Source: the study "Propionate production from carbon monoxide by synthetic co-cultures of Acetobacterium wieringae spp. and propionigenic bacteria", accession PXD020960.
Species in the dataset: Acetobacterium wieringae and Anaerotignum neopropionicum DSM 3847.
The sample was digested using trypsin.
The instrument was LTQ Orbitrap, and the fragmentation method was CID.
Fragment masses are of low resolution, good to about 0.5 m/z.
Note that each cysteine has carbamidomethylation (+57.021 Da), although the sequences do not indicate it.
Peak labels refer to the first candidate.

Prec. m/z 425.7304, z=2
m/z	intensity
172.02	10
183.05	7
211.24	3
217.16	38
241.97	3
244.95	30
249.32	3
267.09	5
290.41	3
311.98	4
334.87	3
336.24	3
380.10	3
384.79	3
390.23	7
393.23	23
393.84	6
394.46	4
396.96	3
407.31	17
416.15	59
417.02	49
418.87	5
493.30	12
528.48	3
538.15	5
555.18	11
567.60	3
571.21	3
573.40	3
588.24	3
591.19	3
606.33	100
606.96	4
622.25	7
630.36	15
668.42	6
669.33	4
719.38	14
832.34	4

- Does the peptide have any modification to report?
  No.

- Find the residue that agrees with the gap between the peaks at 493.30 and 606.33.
  That is a gap of 113.03, so it matches leucine or isoleucine (L/I) (residue mass 113.08).

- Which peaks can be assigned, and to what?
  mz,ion
493.30,y5
606.33,y6 +I
719.38,y7 +I
244.95,b2 +MI
573.40,b6
588.24,y6-H2O
555.18,b6-H2O
217.16,a2

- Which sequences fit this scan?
  1. MIISGAMK (probable, 95%)

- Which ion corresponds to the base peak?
  Peak at m/z 606.33, assigned y6: the last 6 residues (ISGAMK), charge 1+.